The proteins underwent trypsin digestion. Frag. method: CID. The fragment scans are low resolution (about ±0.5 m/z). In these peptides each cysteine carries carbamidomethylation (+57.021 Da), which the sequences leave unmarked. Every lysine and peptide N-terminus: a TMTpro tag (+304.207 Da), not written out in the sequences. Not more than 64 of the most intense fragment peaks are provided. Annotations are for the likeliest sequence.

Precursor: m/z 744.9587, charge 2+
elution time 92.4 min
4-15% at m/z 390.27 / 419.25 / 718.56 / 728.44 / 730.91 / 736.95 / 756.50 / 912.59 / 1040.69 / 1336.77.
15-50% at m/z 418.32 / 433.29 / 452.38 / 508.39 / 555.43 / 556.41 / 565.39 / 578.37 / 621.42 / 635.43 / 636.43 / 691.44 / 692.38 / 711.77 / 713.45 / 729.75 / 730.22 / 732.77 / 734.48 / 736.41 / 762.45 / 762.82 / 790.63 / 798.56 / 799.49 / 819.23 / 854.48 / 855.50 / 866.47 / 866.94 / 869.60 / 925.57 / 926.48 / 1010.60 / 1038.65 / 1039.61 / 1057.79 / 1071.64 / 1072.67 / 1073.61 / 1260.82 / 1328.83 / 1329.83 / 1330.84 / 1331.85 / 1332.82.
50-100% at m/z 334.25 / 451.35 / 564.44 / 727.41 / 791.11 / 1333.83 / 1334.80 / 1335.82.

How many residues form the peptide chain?
A total of 7 residues.

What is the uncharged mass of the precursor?
From (m/z − 1.00728) × 2 we get 1487.903 Da.

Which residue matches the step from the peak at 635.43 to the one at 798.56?
The gap amounts to 163.13; the matching residue is tyrosine (Y) at residue mass 163.06.

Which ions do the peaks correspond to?
451.35 y1 | 564.44 y2 | 736.41 p-H2O^2+ | 418.32 b1 | 635.43 y3 | 433.29 y1-H2O | 798.56 y4 | 691.44 b3 | 925.57 b5 | 565.39 y2 isotope | 578.37 b2 | 452.38 y1 isotope | 854.48 b4 | 1071.64 y6 | 1038.65 b6 | 390.27 a1

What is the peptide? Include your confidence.
* LCIYALK, probability 99%

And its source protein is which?
Serine protease FAM111B (FAM111B, Q6SJ93), residues 211 to 217.

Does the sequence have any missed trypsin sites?
No missed cleavages.

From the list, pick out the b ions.
b1, b2, b3, b4, b5 and b6.

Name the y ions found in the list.
y1, y2, y3, y4 and y6.